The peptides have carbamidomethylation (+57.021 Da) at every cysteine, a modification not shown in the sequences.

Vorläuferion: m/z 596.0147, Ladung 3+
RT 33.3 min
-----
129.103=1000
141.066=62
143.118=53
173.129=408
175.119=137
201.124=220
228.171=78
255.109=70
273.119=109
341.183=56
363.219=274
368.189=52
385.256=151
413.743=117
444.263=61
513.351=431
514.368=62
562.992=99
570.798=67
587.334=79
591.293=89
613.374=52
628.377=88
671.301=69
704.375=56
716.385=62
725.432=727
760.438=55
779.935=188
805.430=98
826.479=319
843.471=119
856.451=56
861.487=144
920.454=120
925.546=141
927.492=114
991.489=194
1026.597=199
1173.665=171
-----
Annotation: y1 +R (175.12) | y3 +PL (385.26) | y4 +K (513.35) | y5 +D (628.38) | y6 +P (725.43) | y6²⁺ (363.22) | y7 +T (826.48) | y7²⁺ (413.74) | y8 +V (925.55) | y9 +T (1026.60) | y10 +F (1173.67) | y10²⁺ (587.33) | y14²⁺ (779.94) | y15³⁺ +K (562.99) | b2 +VK (228.17) | b6 (613.37) | b7 +F (760.44) | b8 +T (861.49) | b8-H2O (843.47) | internal-TV-CO (173.13) | internal-TV (201.12) | internal-GNT-H2O (255.11) | internal-GNT (273.12) | internal-PDK (341.18)
Call: VKGNTLFTVTPDKPLR (prob. 0.98)
PTMs: none
Precursor mass error: +4.1 ppm
Cleavages seen: 11 of 15
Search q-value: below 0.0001
Neutral mass: 1785.022 Da
Order not fixed by the main ion series: G3-L6, P14-L15

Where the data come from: Species of origin: Burkholderia sp. H5.7(2011). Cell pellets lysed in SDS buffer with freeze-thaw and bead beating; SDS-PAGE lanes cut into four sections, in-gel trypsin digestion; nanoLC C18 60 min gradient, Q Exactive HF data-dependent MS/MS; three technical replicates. Conditions of this sample: strain: SRS-46; genome: SAMN08567954; material: cells; treatment: untreated (no uranium); dose: 0 µM uranium; time: 1 day; medium: 4 M medium with 0.04% yeast extract. Proteolysis: trypsin.